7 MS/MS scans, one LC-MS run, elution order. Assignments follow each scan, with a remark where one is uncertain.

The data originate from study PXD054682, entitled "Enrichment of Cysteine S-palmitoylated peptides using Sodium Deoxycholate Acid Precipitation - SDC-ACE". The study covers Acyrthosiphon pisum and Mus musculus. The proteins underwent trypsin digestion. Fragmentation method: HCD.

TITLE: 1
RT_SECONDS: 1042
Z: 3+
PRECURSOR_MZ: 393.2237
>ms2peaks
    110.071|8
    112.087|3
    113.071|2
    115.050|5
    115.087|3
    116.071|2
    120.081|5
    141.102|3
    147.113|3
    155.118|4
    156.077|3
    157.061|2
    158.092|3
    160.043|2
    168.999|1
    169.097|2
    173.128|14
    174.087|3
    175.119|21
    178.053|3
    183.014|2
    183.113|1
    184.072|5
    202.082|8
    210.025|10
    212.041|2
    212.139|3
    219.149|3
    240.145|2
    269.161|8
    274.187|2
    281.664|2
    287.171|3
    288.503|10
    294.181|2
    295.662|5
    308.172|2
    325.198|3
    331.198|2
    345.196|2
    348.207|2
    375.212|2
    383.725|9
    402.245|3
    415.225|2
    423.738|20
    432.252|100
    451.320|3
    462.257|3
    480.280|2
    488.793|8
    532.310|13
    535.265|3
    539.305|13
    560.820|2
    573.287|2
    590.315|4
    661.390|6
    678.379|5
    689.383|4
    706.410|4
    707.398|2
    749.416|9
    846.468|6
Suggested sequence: GGSLPARHQVR - secure
Chemical formula: C49H84N20O14 | Explained intensity: 68%
Identified fragments: {"110.071": "imm. H", "112.087": "imm. R-NH3", "115.050": "b2", "141.102": "int PA-CO", "158.092": "y1-NH3", "169.097": "int PA", "174.087": "a3", "175.119": "y1", "184.072": "b3-H2O", "202.082": "b3", "274.187": "y2", "325.198": "int PAR", "348.207": "y5++", "375.212": "y6-NH3++", "383.725": "y6++", "402.245": "y3", "423.738": "y7-NH3++", "432.252": "y7++", "462.257": "int PARH", "480.280": "y8-NH3++", "488.793": "y8++", "532.310": "y9++", "539.305": "y4", "560.820": "y10++", "590.315": "int PARHQ", "678.379": "y5-NH3", "689.383": "int PARHQV", "749.416": "y6-NH3", "846.468": "y7-NH3"}

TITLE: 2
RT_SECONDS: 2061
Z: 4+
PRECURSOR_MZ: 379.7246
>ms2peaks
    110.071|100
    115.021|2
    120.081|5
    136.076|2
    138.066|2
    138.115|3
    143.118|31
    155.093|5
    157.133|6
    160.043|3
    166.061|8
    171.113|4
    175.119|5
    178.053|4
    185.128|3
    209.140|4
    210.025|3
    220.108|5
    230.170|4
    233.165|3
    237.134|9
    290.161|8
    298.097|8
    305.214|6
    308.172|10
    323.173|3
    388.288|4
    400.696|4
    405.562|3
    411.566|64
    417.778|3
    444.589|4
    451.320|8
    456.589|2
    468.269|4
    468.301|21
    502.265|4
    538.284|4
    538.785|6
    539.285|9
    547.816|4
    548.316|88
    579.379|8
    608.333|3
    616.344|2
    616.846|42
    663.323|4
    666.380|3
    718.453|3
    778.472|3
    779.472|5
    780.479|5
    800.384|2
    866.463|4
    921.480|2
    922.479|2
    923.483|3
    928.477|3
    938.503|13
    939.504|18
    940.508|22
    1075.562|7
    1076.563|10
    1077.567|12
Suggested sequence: IAVHC[Carbamidomethyl]TVRGAK[TMTpro] - secure
Chemical formula: C59[13C]7H115N19[15N]2O17S | Explained intensity: 66%
Identified fragments: {"110.071": "imm. H", "143.118": "int AV-CO", "157.133": "a2", "171.113": "int AV", "185.128": "b2", "209.140": "int VH-CO", "237.134": "int VH", "298.097": "int HC[Carbamidomethyl]", "305.214": "cleaved tag", "308.172": "int AVH", "411.566": "y8+++", "417.778": "y5++", "444.589": "y9+++", "451.320": "y1", "468.269": "y10+++", "468.301": "y6++", "548.316": "y7++", "579.379": "y3", "608.333": "y8-NH3++", "616.846": "y8++", "666.380": "y9++", "718.453": "y4-NH3"}

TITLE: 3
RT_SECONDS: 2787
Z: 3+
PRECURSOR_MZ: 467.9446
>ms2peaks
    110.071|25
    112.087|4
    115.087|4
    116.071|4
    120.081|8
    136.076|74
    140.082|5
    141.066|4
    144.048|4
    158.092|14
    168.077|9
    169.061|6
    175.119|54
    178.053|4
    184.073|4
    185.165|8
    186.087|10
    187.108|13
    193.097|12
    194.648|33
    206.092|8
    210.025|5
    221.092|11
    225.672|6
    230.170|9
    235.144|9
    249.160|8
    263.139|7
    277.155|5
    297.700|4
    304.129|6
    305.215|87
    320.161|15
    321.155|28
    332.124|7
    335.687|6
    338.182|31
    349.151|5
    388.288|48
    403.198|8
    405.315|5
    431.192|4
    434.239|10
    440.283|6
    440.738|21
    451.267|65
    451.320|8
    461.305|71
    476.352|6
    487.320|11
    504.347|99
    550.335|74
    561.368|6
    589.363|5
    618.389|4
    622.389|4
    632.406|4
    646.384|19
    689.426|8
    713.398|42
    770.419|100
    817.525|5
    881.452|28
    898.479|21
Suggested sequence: AK[TMTpro]QGYVIYR - secure
Chemical formula: C59[13C]7H105N15[15N]2O16 | Explained intensity: 69%
Identified fragments: {"112.087": "imm. R-NH3", "136.076": "imm. Y", "158.092": "y1-NH3", "175.119": "y1", "186.087": "int QG", "193.097": "int GY-CO", "221.092": "int GY", "235.144": "int YV-CO", "249.160": "int IY-CO", "263.139": "int YV", "277.155": "int IY", "305.215": "cleaved tag", "320.161": "int GYV", "321.155": "y2-NH3", "338.182": "y2", "349.151": "int QGY", "434.239": "y3-NH3", "451.267": "y3", "476.352": "a2", "487.320": "b2-NH3", "504.347": "b2", "550.335": "y4", "561.368": "int K[TMTpro]Q", "618.389": "int K[TMTpro]QG", "632.406": "b3", "689.426": "b4", "713.398": "y5", "770.419": "y6", "881.452": "y7-NH3", "898.479": "y7"}

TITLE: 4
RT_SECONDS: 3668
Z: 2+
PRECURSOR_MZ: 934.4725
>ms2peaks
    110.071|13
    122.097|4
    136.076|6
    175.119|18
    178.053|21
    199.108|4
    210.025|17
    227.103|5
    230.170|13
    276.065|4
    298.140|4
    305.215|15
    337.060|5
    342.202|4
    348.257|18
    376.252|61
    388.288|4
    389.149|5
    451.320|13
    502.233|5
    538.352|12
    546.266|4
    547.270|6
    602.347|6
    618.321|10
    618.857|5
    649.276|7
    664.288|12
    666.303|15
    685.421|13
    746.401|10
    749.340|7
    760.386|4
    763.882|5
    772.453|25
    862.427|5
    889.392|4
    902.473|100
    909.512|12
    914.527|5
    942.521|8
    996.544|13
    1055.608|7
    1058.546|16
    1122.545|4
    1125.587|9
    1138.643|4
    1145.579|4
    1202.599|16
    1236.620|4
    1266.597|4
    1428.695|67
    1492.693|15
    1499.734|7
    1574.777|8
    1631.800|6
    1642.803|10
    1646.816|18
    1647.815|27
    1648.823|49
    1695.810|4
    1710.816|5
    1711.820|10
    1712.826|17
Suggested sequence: [TMTpro]-APEGSPVLM[Oxidation]PAYC[Carbamidomethyl]R - secure
Chemical formula: C75[13C]7H131N19[15N]2O24S2 | Explained intensity: 50%
Identified fragments: {"136.076": "imm. Y", "175.119": "y1", "305.215": "cleaved tag", "348.257": "a1", "376.252": "b1", "602.347": "b3", "649.276": "y5-NH3", "666.303": "y5", "746.401": "b5", "749.340": "y6-CH4SO", "862.427": "y7-CH4SO", "902.473": "p-CH4SO++", "914.527": "a7", "942.521": "b7", "1055.608": "b8", "1058.546": "y9-CH4SO", "1122.545": "y9", "1138.643": "b9-CH4SO", "1145.579": "y10-CH4SO", "1202.599": "y11-CH4SO", "1266.597": "y11", "1428.695": "y13-CH4SO", "1492.693": "y13"}

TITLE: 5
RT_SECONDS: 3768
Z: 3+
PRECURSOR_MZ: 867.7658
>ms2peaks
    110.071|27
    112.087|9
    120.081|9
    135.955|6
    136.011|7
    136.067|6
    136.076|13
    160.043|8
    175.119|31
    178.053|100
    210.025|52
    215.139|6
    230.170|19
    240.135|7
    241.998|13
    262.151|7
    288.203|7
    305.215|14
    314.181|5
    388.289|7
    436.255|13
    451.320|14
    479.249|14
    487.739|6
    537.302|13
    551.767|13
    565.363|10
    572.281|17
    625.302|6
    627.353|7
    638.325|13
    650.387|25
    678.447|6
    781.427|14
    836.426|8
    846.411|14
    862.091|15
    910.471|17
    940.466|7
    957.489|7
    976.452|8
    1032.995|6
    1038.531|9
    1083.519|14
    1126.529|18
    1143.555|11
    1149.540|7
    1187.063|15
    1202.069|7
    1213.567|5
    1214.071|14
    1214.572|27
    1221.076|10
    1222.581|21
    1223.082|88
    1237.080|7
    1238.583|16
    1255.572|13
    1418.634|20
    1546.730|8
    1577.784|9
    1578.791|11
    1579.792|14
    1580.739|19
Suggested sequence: MTIMEQK[TMTpro]YEGEYRYVNSR - probable
Chemical formula: C107[13C]7H178N28[15N]2O35S2 | Explained intensity: 22%
Identified fragments: {"112.087": "imm. R-NH3", "136.076": "imm. Y", "175.119": "y1", "262.151": "y2", "305.215": "cleaved tag", "479.249": "y7++", "572.281": "y9++", "638.325": "y5", "862.091": "p-NH3+++", "940.466": "y7-NH3", "957.489": "y7", "1126.529": "y9-NH3", "1143.555": "y9", "1255.572": "y10-NH3", "1418.634": "y11-NH3"}

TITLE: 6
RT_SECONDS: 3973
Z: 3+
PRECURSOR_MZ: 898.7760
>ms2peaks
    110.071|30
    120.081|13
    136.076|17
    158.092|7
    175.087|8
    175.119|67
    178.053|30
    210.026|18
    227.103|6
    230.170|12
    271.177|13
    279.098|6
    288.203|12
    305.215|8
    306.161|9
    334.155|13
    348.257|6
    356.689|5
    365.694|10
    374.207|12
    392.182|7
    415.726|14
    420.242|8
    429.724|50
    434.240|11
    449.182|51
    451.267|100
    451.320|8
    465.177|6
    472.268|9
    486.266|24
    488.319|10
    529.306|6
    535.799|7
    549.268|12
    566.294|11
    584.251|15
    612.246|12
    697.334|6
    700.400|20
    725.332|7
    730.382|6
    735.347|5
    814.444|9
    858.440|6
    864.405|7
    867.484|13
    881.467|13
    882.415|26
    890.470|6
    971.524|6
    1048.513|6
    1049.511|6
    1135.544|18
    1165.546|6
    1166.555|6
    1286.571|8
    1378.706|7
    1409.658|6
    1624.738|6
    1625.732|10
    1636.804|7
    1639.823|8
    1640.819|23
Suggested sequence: [TMTpro]-SHSNQLVTDC[Carbamidomethyl]ISAM[Dioxidation]NPDTVLR - probable
Chemical formula: C104[13C]7H185N31[15N]2O40S2 | Explained intensity: 38%
Identified fragments: {"110.071": "imm. H", "158.092": "y1-NH3", "175.119": "y1", "271.177": "y2-NH3", "288.203": "y2", "305.215": "cleaved tag", "356.689": "b4-H2O++", "365.694": "b4++", "429.724": "b5++", "486.266": "b6++", "488.319": "y4", "529.306": "b2", "535.799": "b7++", "700.400": "y6", "730.382": "b4", "814.444": "y7", "858.440": "b5", "971.524": "b6", "1048.513": "y9", "1049.511": "y9 iso1", "1135.544": "y10", "1624.738": "y14", "1625.732": "y14 iso1"}

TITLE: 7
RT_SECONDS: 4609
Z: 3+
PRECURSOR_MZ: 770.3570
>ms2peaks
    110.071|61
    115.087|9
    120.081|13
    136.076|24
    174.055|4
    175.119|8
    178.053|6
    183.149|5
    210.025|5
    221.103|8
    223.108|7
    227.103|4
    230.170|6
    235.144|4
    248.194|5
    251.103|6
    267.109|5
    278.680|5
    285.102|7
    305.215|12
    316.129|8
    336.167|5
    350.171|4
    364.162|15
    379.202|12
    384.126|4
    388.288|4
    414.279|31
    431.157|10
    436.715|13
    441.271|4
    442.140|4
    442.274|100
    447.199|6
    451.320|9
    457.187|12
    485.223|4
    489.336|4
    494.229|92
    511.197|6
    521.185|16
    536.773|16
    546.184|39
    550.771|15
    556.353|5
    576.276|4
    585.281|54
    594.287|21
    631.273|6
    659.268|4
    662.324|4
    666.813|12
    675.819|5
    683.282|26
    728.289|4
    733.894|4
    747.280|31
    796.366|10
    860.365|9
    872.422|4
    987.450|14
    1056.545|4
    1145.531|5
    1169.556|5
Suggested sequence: [TMTpro]-HPW[Dioxidation]DDISYVLPEHM[Oxidation]SM - favoured or [TMTpro]-HPW[Dioxidation]DDISYVLPEHMSM[Oxidation] - outside chance
Identified fragments under the best match: {"110.071": "imm. H", "136.076": "imm. Y", "223.108": "int SY-CO", "227.103": "int PE", "251.103": "int SY", "267.109": "int EH", "285.102": "int HM[Oxidation]", "305.215": "cleaved tag", "316.129": "int PW[Dioxidation]", "350.171": "int SYV", "364.162": "int PEH", "379.202": "b3++", "384.126": "y3", "414.279": "a1", "431.157": "int PW[Dioxidation]D", "436.715": "b4++", "442.274": "b1", "457.187": "y4-CH4SO", "485.223": "b5-H2O++", "494.229": "b5++", "511.197": "int PEHM[Oxidation]", "521.185": "y4", "546.184": "int PW[Dioxidation]DD", "550.771": "b6++", "585.281": "b7-H2O++", "594.287": "b7++", "659.268": "int PW[Dioxidation]DDI", "666.813": "b8-H2O++", "675.819": "b8++", "683.282": "y6-CH4SO", "747.280": "y6", "796.366": "y7-CH4SO", "860.365": "y7", "872.422": "b4", "987.450": "b5", "1145.531": "y10-CH4SO", "1169.556": "b7-H2O"}